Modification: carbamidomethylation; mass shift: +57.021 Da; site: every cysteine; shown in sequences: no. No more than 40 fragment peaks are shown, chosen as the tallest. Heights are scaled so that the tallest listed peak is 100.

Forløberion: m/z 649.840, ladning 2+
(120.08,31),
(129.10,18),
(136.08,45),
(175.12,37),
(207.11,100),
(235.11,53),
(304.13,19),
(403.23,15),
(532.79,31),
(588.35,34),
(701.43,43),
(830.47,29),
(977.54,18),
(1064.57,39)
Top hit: AYSFELGKVER
How sure: confident
Theoretical neutral mass: 1297.6667 Da
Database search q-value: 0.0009
Order taken from the database: A1-Y2, G7-K8, V9-E10
Assignments: 120.08 is imm. F | 136.08 is imm. Y | 175.12 is y(1) | 207.11 is a(2) | 235.11 is b(2) | 304.13 is b(3)-H2O | 403.23 is y(3) | 532.79 is y(9)^2+ | 588.35 is y(5) | 701.43 is y(6) | 830.47 is y(7) | 977.54 is y(8) | 1064.57 is y(9)

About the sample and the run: The sample: material: biological traces on historical clothing; extract: SDS-PAGE single band, trypsin digest. The peptides come from proteins digested with trypsin. Source instrument: Orbitrap Astral.